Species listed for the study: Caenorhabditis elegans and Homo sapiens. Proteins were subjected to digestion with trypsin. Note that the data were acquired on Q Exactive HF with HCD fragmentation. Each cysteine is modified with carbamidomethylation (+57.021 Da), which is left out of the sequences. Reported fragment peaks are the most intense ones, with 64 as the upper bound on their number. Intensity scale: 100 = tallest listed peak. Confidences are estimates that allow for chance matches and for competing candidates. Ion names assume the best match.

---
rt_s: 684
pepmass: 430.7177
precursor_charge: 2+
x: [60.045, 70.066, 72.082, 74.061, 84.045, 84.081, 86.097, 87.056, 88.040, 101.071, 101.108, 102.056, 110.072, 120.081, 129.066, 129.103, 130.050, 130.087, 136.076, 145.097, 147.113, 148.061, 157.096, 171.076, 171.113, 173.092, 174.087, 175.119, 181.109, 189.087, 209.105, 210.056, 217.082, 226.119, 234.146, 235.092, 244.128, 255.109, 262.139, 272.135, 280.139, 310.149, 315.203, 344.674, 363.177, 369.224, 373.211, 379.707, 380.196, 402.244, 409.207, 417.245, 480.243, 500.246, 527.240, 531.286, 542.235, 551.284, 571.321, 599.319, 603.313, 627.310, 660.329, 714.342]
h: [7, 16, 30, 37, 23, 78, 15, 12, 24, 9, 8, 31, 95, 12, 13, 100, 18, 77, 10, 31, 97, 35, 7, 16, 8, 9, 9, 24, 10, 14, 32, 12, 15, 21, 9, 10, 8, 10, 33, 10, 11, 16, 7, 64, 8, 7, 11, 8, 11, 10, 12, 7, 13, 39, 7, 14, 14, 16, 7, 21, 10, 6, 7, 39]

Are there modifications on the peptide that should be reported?
Negative.

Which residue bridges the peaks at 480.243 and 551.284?
Taking the difference yields 71.041, in agreement with alanine (A), residue mass 71.037.

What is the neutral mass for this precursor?
It is 859.421 Da, since (m/z − 1.00728) × 2 gives that value.

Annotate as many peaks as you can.
147.11 -> y1 +K | 262.14 -> y2 +D | 409.21 -> y3 +F | 480.24 -> y4 +A | 551.28 -> y5 +A | 344.67 -> y6^2+ +H | 380.20 -> y7^2+ +A | 173.09 -> b2 +TA | 310.15 -> b3 +H | 129.10 -> y1-18 | 130.09 -> y1-17 | 244.13 -> y2-18 | 363.18 -> b4-18 | 74.06 -> a1 | 145.10 -> a2 | 280.14 -> int(AHA) | 84.08 -> Imm-K-17 | 88.04 -> Imm-D | 101.11 -> Imm-K | 110.07 -> Imm-H | 120.08 -> Imm-F

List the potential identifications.
TAHAAFDK, probability 0.99